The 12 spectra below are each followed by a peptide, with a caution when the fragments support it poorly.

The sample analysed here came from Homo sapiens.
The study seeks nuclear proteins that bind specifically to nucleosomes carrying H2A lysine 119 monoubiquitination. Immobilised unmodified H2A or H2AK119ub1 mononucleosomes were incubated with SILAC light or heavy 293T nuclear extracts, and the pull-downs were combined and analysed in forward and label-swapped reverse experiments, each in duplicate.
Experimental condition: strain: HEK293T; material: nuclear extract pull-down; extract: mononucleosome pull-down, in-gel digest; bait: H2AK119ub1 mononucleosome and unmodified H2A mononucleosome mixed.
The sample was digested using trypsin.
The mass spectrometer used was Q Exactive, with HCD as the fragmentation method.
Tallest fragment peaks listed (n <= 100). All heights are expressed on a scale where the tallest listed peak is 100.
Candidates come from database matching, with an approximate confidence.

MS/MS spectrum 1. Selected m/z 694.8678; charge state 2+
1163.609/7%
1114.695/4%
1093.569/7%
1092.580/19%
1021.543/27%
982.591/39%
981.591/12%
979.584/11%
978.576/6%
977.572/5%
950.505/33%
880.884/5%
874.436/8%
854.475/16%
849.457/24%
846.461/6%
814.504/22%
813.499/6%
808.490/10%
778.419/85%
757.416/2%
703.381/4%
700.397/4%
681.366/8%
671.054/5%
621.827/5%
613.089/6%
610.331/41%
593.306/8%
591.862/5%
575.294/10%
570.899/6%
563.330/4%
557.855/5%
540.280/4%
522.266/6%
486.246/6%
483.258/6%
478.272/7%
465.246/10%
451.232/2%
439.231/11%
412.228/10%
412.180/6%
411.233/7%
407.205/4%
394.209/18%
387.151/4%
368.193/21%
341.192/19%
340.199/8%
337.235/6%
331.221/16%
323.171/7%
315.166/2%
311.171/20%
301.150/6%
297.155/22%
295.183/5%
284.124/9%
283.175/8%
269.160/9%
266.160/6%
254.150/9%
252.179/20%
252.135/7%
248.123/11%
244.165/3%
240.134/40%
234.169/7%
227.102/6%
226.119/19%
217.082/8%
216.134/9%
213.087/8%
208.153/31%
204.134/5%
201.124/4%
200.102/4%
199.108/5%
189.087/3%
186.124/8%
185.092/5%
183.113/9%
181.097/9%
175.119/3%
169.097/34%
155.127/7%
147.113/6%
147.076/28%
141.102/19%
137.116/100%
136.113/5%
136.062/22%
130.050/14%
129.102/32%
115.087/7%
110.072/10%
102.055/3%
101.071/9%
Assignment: GAPAAATAPAPTAH(cam)K 75% / something unlisted 25%
Assigned peaks: 101.07 a2, 110.07 imm(H), 129.10 y1-H2O, 147.11 y1, 226.12 b3, 240.13 internal APA, 269.16 a4, 297.16 b4, 311.17 internal APAA, 315.17 internal AAAT, 340.20 a5, 341.19 y2, 368.19 b5, 411.23 a6, 412.23 y3, 439.23 b6, 483.26 internal PAAATA, 522.27 b7-H2O, 540.28 b7, 593.31 b8-H2O, 610.33 y5, 681.37 y6, 778.42 y7, 849.46 y8, 950.51 y9, 1021.54 y10, 1092.58 y11, 1163.61 y12

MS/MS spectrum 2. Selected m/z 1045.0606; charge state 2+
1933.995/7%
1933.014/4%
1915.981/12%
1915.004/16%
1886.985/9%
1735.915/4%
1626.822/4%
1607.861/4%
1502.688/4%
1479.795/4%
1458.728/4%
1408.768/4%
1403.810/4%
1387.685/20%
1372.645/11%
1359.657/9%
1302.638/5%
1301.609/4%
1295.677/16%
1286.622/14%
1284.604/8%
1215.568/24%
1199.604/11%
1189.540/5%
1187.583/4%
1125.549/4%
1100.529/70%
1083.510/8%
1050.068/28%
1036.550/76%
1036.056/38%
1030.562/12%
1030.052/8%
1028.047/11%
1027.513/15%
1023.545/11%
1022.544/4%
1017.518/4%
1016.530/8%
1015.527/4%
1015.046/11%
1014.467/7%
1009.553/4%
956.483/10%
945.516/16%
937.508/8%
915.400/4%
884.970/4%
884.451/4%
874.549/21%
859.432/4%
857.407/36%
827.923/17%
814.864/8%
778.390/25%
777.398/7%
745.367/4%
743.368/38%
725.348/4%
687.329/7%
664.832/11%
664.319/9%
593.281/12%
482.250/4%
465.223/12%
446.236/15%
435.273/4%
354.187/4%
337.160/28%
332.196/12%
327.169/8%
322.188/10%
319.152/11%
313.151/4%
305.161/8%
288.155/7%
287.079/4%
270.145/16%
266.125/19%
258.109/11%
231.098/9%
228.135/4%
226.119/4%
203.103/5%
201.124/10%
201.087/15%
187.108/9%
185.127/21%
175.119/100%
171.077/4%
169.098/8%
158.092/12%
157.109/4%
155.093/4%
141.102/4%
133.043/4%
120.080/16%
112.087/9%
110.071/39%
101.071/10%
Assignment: AQHQQALSSLELLNVLFR with a sodium ion in place of a proton (+21.982 Da); the site is not settled 90%
Protein match: Myb-binding protein 1A (MYBBP1A, Q9BQG0)
Assigned peaks: 101.07 imm(Q), 110.07 imm(H), 112.09 imm(R-NH3), 120.08 imm(F), 157.11 y1-H2O, 158.09 y1-NH3, 175.12 y1, 185.13 internal AL, 201.12 internal LS, 228.14 internal LN, 266.13 internal QH, 270.15 internal LSS-H2O, 288.16 internal LSS, 305.16 y2-NH3, 319.15 b3-H2O, 322.19 y2, 337.16 b3, 435.27 y3, 465.22 b4, 593.28 b5, 664.32 b6, 664.83 b12(2+), 777.40 b7, 778.39 b14(2+), 827.92 b15(2+), 874.55 y7, 945.52 y16(2+), 1009.55 y17(2+), 1036.06 precursor-H2O(2+), 1036.55 precursor-NH3(2+), 1187.58 a11, 1215.57 b11, 1295.68 y11-NH3, 1408.77 y12-NH3, 1479.80 y13-NH3, 1607.86 y14-NH3, 1735.92 y15-NH3, 1915.00 b17

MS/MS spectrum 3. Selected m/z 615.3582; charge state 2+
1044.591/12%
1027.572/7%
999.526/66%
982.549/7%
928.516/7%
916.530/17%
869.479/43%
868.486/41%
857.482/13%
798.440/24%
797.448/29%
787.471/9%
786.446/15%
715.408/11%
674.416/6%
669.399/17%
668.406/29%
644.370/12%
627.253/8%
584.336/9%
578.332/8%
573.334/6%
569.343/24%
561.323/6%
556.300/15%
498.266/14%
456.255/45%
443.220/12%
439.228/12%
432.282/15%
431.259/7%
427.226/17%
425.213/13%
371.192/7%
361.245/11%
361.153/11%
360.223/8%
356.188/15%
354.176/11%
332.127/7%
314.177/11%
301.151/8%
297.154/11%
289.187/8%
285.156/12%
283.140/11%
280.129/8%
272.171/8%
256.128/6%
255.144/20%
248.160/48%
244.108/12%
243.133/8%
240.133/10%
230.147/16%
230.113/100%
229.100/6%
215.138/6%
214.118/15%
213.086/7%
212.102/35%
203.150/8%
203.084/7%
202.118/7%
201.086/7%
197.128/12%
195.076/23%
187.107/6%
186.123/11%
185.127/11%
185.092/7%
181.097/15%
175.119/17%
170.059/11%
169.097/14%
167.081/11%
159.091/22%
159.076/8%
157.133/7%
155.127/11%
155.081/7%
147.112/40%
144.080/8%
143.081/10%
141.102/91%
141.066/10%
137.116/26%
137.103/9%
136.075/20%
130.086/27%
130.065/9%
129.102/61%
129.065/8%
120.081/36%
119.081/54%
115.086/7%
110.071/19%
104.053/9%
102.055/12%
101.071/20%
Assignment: K(cam)QELLEALTK 75% / (cam)-KQELLEALTK 15%
The peaks do not settle the modification site.
Protein match: X-ray repair cross-complementing protein 6 (XRCC6, P12956)
Assigned peaks under the best match: 101.07 imm(Q), 102.06 imm(E), 129.10 y1-H2O, 130.09 y1-NH3, 147.11 y1, 230.15 y2-H2O, 248.16 y2, 297.15 b2-NH3, 314.18 b2, 361.25 y3, 371.19 internal QEL, 425.21 b3-H2O, 432.28 y4, 443.22 b3, 556.30 b4, 561.32 y5, 669.40 b5, 674.42 y6, 798.44 b6, 869.48 b7, 916.53 y8, 982.55 b8, 1027.57 y9-NH3, 1044.59 y9

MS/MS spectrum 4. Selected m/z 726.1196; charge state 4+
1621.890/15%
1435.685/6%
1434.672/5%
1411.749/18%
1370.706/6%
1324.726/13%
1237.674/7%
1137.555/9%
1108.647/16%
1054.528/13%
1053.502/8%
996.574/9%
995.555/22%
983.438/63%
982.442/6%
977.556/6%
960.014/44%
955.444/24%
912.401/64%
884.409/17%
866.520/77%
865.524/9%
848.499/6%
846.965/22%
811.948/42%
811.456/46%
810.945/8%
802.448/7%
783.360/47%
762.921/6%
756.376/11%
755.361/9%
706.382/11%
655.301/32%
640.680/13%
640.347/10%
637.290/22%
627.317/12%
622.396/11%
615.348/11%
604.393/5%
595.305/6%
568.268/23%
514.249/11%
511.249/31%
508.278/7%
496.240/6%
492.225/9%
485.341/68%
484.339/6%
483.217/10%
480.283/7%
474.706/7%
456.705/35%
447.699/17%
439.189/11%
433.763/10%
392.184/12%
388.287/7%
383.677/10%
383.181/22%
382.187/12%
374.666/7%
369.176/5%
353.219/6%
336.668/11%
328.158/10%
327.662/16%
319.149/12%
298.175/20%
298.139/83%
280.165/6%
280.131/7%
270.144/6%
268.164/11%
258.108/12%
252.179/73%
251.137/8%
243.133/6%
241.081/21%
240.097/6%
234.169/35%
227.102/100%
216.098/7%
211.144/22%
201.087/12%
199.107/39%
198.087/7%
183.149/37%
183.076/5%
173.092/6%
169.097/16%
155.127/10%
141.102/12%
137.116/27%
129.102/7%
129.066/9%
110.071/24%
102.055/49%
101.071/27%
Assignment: TR(+10)QDGSQEAPEAPLSSELEPFHPK(+8)PK(+8) 99%
Error: -0.7 ppm; Protein match: Mediator of DNA damage checkpoint protein 1 (MDC1, Q14676); Stretches of unproven order: T1-R2, P10-E11, S16-E17, P20-F21
Assigned peaks: 101.07 imm(Q), 102.06 imm(E), 110.07 imm(H), 137.12 y1-H2O, 141.10 internal AP-CO, 155.13 y1, 169.10 internal AP, 173.09 internal EA-CO, 183.08 internal EA-H2O, 183.15 internal PL-CO, 198.09 internal SQ-H2O, 199.11 internal PE-CO, 201.09 internal EA, 211.14 internal PL, 216.10 internal SQ, 227.10 internal PE, 234.17 y2-H2O, 240.10 internal QE-H2O, 243.13 internal EL, 251.14 b2-NH3, 252.18 y2, 258.11 internal QE, 268.16 b2, 280.17 internal PLS-H2O, 298.14 internal EAP, 298.18 internal PLS, 319.15 b6-H2O(2+), 328.16 b6(2+), 369.18 internal APEA, 382.19 internal PFH, 383.18 b7-H2O(2+), 388.29 y3, 392.18 b7(2+), 433.76 y7(2+), 447.70 b8-H2O(2+), 456.71 b8(2+), 483.22 b9-H2O(2+), 485.34 y4, 492.23 b9(2+), 508.28 internal PEAPL, 511.25 b4, 514.25 internal PLSSE, 568.27 b5, 595.31 internal PEAPLS, 615.35 internal PFHPK(+8), 622.40 y5, 627.32 y23(4+), 637.29 b6-H2O, 640.35 y17(3+), 640.68 y17(3+) 13C, 655.30 b6, 706.38 y12(2+), 755.36 a7, 762.92 y13(2+), 783.36 b7, 802.45 y14-H2O(2+), 846.97 y15(2+), 866.52 y7, 884.41 a8, 912.40 b8, 955.44 a9, 960.01 y17(2+), 977.56 y8-H2O, 983.44 b9, 995.56 y8, 1108.65 y9, 1324.73 y11, 1411.75 y12, 1621.89 y14

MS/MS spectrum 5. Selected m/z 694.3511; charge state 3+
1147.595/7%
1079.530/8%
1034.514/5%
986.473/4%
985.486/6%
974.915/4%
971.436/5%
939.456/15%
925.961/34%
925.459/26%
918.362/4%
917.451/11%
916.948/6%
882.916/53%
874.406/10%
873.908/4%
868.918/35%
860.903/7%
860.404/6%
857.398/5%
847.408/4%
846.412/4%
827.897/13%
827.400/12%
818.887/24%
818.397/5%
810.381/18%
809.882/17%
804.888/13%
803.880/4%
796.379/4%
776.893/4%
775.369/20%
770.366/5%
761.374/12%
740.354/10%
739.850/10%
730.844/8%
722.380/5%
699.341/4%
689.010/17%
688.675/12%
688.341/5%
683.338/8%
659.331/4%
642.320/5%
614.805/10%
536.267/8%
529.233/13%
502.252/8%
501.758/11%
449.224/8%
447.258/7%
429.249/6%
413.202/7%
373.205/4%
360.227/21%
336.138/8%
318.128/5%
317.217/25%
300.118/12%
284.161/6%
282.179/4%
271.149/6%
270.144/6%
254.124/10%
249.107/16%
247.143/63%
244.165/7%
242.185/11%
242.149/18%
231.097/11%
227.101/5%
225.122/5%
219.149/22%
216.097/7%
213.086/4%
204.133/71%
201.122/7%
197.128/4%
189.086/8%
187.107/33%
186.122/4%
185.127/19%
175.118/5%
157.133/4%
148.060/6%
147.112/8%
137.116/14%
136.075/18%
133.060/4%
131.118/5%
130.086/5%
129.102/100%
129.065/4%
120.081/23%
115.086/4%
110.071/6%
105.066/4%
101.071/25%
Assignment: none found

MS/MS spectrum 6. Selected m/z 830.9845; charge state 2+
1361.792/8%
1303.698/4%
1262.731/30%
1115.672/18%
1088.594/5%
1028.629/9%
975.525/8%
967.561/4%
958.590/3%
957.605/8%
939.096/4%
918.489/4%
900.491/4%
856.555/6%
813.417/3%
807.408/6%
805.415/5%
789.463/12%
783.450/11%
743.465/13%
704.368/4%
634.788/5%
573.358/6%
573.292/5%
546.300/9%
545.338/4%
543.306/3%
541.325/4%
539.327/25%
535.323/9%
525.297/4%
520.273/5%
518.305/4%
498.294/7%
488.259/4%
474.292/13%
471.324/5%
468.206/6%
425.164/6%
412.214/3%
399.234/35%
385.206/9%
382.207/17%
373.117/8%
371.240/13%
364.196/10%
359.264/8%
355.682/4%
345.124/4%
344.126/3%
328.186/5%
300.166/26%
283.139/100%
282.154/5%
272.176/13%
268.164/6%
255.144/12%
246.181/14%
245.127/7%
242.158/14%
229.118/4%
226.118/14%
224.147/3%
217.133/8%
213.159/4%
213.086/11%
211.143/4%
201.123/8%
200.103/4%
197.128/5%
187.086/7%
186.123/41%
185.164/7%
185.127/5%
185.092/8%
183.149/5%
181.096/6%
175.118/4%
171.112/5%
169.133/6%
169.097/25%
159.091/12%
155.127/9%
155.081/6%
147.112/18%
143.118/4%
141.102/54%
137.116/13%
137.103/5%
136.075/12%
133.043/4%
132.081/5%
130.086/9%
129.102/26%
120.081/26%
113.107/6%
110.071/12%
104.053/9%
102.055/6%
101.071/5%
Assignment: GGK(cam)VFSATLGLVDIVK 45% / (cam)-GGKVFSATLGLVDIVK 25% / something unlisted 30%
The peaks do not settle the modification site.
Assigned peaks under the best match: 120.08 imm(F), 129.10 y1-H2O, 130.09 y1-NH3, 143.12 internal LG-CO, 147.11 y1, 171.11 internal LG, 185.16 internal LV-CO, 201.12 internal DI-CO, 213.16 internal LV, 229.12 internal DI, 246.18 y2, 282.15 b3-H2O, 283.14 b3-NH3, 300.17 b3, 328.19 internal LVD, 359.26 y3, 371.24 a4, 382.21 b4-NH3, 385.21 internal GLVD, 399.23 b4, 474.29 y4, 488.26 b10(2+), 518.31 a5, 546.30 b5, 573.36 y5, 704.37 b7, 743.47 y7, 805.42 b8, 856.56 y8, 900.49 b9-H2O, 918.49 b9, 957.61 y9, 975.53 b10, 1028.63 y10, 1088.59 b11, 1115.67 y11, 1262.73 y12, 1361.79 y13

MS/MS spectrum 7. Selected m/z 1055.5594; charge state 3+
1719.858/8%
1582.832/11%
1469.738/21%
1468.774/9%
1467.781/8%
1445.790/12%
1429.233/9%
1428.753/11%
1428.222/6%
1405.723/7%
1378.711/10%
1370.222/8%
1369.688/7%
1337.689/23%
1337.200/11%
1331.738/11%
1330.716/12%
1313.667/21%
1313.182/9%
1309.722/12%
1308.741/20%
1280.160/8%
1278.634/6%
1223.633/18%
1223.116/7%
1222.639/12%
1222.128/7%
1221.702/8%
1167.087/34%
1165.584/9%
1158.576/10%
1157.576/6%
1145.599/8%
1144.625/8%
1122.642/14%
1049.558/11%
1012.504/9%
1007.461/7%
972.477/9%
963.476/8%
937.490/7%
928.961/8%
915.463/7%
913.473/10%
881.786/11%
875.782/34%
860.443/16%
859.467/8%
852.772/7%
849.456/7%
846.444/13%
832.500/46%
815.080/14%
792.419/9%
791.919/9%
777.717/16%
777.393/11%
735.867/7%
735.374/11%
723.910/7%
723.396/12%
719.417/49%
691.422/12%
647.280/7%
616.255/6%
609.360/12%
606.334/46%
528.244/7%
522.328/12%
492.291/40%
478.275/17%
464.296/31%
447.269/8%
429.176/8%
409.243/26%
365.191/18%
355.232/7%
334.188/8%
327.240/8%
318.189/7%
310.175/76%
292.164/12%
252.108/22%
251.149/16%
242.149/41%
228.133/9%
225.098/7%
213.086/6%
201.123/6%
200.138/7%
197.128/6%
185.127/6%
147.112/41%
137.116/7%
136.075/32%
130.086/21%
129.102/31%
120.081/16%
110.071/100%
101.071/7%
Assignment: AGLLHNILPSQSTDLHHSVGTELLSLVYK with a sodium ion in place of a proton (+21.982 Da) (unlocalised) 90%
Protein match: DNA-dependent protein kinase catalytic subunit (PRKDC, P78527)
Assigned peaks: 101.07 a2, 110.07 imm(H), 129.10 y1-H2O, 130.09 y1-NH3, 136.08 imm(Y), 147.11 y1, 200.14 internal NI-CO, 201.12 internal LS, 225.10 internal HS, 228.13 internal NI, 242.15 b3, 251.15 internal LH, 252.11 internal HN, 292.16 y2-H2O, 310.18 y2, 327.24 a4, 355.23 b4, 365.19 internal LHN, 409.24 y3, 464.30 a5, 478.28 internal LLHN, 492.29 b5, 522.33 y4, 606.33 b6, 609.36 y5, 691.42 a7, 719.42 b7, 723.40 y13(2+), 735.37 b14(2+), 791.92 b15(2+), 792.42 b15(2+) 13C, 832.50 b8, 860.44 b16(2+), 928.96 b17(2+), 963.48 b18-H2O(2+), 972.48 b18(2+), 1049.56 precursor-H2O(3+), 1122.64 y10, 1144.63 b11, 1158.58 y21-NH3(2+), 1165.58 b22(2+), 1167.09 y21(2+), 1221.70 y11, 1222.13 b23(2+), 1222.64 b23(2+) 13C, 1223.63 y22(2+), 1280.16 y23(2+), 1308.74 y12, 1313.18 b25-H2O(2+), 1313.67 b25-NH3(2+), 1337.20 y24(2+), 1370.22 b26-NH3(2+), 1378.71 b26(2+), 1405.72 y25(2+), 1428.75 y13-NH3, 1445.79 y13, 1469.74 b14, 1582.83 b15, 1719.86 b16

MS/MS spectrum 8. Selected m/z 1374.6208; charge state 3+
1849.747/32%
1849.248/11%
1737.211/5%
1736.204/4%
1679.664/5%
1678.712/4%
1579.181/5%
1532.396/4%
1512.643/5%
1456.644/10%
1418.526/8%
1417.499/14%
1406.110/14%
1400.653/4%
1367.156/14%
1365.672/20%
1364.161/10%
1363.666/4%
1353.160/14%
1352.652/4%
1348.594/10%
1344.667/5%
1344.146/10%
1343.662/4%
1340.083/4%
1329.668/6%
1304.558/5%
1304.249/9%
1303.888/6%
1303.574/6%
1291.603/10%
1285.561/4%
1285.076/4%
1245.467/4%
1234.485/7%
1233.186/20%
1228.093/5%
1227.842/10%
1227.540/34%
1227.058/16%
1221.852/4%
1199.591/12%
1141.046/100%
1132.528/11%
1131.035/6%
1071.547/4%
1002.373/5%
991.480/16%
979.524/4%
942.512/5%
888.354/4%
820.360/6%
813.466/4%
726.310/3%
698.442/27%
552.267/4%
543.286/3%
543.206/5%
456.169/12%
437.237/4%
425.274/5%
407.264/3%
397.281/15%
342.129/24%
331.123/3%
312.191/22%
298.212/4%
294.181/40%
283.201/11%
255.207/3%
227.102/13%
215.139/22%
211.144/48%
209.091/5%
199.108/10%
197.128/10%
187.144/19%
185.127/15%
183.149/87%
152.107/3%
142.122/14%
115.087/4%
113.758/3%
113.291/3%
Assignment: LTPLPEDNSMNVDQDGDPSDR(+10)MEVQEQEEDISSLIR(+10) 90%
Error: -4.5 ppm; Protein match: DNA-dependent protein kinase catalytic subunit (PRKDC, P78527); Stretches of unproven order: L1-T2, P5-D7, N8-V12, Q14-D15, G16-D17, P18-D20, R21-E26, I31-L34
Assigned peaks: 185.13 y1, 187.14 a2, 197.13 b2-H2O, 215.14 b2, 294.18 b3-H2O, 298.21 y2, 312.19 b3, 342.13 internal PED, 397.28 a4, 407.26 b4-H2O, 425.27 b4, 437.24 internal PLPE, 456.17 internal PEDN, 552.27 internal PLPED, 698.44 y6, 726.31 internal PSDR(+10)ME, 813.47 y7, 942.51 y8, 991.48 y16(2+), 1071.55 y9, 1132.53 y19-NH3(2+), 1141.05 y19(2+), 1199.59 y10, 1227.06 y21(2+), 1340.08 y23-NH3(2+), 1348.59 y23(2+), 1406.11 y24(2+), 1678.71 y29(2+)

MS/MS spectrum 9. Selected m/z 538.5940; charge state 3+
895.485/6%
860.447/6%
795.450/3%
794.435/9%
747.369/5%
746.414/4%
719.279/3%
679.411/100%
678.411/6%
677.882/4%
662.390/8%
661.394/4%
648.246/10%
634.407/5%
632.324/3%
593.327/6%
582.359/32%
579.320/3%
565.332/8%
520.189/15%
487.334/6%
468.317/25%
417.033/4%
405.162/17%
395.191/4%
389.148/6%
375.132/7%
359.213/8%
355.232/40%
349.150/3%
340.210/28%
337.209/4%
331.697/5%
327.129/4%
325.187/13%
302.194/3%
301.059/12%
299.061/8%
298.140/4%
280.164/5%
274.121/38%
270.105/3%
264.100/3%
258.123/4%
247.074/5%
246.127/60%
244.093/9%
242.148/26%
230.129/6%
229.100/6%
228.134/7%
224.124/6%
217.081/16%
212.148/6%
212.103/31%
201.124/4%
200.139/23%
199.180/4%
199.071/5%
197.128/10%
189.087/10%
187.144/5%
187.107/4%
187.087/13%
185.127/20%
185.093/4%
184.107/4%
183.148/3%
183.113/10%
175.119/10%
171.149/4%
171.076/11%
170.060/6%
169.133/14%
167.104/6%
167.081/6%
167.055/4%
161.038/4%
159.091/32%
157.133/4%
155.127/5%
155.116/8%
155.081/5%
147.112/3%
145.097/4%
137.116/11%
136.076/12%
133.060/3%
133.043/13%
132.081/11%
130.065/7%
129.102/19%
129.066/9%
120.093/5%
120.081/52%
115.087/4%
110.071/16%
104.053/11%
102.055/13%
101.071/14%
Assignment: C(cam)LMDQATDPNILGR(+10) 99%
Error: +1.5 ppm; Protein match: DNA-dependent protein kinase catalytic subunit (PRKDC, P78527); Stretches of unproven order: C1-L2
Assigned peaks: 101.07 imm(Q), 104.05 imm(M), 133.04 a1, 184.11 internal PN-CO, 185.13 y1, 189.09 internal TD-CO, 199.07 internal TD-H2O, 200.14 internal NI-CO, 212.10 internal PN, 217.08 internal TD, 228.13 internal NI, 242.15 y2, 244.09 internal DQ, 246.13 a2, 247.07 internal MD, 274.12 b2, 325.19 internal PNI, 327.13 internal DPN, 331.70 y6-NH3(2+), 340.21 y6(2+), 355.23 y3, 375.13 internal MDQ, 405.16 b3, 468.32 y4, 520.19 b4, 565.33 y5-NH3, 582.36 y5, 648.25 b5, 662.39 y6-NH3, 679.41 y6, 719.28 b6, 794.44 y7, 895.49 y8

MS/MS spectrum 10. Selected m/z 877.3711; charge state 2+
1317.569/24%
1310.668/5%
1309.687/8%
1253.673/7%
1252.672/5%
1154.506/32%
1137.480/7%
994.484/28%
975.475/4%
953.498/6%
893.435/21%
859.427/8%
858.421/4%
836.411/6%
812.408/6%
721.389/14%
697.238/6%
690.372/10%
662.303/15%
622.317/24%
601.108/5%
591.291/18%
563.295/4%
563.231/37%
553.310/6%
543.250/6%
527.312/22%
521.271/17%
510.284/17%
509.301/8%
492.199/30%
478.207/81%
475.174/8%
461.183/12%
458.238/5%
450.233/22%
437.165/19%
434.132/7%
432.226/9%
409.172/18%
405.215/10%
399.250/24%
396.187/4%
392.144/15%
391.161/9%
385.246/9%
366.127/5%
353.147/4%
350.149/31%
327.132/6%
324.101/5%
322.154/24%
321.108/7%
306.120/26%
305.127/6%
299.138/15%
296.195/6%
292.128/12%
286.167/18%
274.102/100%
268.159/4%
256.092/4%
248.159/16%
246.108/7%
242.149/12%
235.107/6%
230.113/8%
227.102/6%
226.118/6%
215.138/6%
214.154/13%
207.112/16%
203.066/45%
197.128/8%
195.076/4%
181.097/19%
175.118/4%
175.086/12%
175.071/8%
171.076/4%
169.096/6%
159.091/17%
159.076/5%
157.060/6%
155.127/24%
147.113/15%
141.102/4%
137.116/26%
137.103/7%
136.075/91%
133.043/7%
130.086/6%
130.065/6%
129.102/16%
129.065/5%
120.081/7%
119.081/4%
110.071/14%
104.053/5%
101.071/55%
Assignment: SDAYYC(cam)TGDVTAW(ox)TK 90%
Error: -1.4 ppm; Protein match: Poly [ADP-ribose] polymerase 1 (PARP1, P09874); Stretches of unproven order: S1-D2
Assigned peaks: 129.10 y1-H2O, 130.09 y1-NH3, 133.04 imm(C(cam)), 136.08 imm(Y), 147.11 y1, 159.09 imm(W), 175.07 a2, 203.07 b2, 246.11 a3, 248.16 y2, 256.09 b3-H2O, 274.10 b3, 409.17 a4, 432.23 y3-H2O, 434.13 internal C(cam)TGD, 437.17 b4, 450.23 y3, 521.27 y4, 622.32 y5, 721.39 y6, 836.41 y7, 893.44 y8, 994.48 y9, 1137.48 y10-NH3, 1154.51 y10, 1317.57 y11

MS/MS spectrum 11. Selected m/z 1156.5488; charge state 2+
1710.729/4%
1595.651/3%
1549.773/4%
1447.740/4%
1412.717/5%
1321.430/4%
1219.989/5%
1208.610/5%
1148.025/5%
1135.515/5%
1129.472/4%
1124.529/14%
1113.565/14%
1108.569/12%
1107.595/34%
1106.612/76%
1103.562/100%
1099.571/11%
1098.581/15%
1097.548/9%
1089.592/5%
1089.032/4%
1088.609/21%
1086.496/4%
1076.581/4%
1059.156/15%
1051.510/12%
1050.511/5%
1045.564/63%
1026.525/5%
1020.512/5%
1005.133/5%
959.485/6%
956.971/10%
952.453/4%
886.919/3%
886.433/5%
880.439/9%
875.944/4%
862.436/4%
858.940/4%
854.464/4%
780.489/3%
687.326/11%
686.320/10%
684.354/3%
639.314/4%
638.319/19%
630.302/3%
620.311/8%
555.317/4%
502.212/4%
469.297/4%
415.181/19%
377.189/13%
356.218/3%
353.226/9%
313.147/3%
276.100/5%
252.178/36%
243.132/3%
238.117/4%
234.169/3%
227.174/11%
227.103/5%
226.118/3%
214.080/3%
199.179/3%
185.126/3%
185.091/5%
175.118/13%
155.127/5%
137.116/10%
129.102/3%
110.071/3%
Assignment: NASM(ox)NTQHGTATEVAVETTTPK(+8) 85% / something unlisted 15%
Error: -0.5 ppm; Protein match: Tyrosine-protein kinase BAZ1B (BAZ1B, Q9UIG0); Stretches of unproven order: N1-S3, M4-Q7, G9-A11, T12-V14, A15-V16
Assigned peaks: 110.07 imm(H), 137.12 y1-H2O, 155.13 y1, 234.17 y2-H2O, 252.18 y2, 353.23 y3, 555.32 y5, 684.35 y6, 854.46 y8, 1020.51 y19(2+), 1129.47 b11, 1148.03 precursor-NH3(2+), 1412.72 y14, 1549.77 y15

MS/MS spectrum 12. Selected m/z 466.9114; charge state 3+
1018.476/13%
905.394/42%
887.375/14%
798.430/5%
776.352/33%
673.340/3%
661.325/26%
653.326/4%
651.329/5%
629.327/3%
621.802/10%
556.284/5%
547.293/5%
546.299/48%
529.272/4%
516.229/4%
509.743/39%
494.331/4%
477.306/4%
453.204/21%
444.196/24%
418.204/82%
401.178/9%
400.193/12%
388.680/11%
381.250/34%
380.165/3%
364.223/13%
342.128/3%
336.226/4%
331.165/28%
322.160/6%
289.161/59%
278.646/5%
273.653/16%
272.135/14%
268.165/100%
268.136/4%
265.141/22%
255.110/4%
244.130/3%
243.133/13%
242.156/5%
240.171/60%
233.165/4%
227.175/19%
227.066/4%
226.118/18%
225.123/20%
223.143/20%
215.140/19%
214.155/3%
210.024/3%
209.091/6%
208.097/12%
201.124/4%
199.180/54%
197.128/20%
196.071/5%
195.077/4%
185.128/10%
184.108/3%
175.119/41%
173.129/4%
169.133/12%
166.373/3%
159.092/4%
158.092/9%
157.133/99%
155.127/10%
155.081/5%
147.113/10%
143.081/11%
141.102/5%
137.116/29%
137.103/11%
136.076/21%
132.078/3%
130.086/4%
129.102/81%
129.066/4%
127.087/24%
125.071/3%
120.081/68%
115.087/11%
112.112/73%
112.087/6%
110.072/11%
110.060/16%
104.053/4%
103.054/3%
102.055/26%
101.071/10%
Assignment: (+26)-LQLLEDDKENR 90%
Error: -1.9 ppm; Protein match: Poly [ADP-ribose] polymerase 1 (PARP1, P09874); Stretches of unproven order: L1-Q2
Assigned peaks: 101.07 imm(Q), 102.06 imm(E), 112.09 imm(R-NH3), 112.11 a1, 158.09 y1-NH3, 175.12 y1, 199.18 internal LL-CO, 215.14 internal LE-CO, 225.12 internal LE-H2O, 227.18 internal LL, 240.17 a2, 243.13 internal LE, 244.13 internal DK, 265.14 y4-NH3(2+), 268.17 b2, 272.14 y2-NH3, 273.65 y4(2+), 289.16 y2, 322.16 y5-H2O(2+), 331.17 y5(2+), 364.22 b3-NH3, 380.17 y6-NH3(2+), 381.25 b3, 388.68 y6(2+), 400.19 y3-H2O, 401.18 y3-NH3, 418.20 y3, 444.20 y7-H2O(2+), 453.20 y7(2+), 477.31 b4-NH3, 494.33 b4, 509.74 y8(2+), 529.27 y4-NH3, 546.30 y4, 621.80 y10-NH3(2+), 661.33 y5, 776.35 y6, 905.39 y7, 1018.48 y8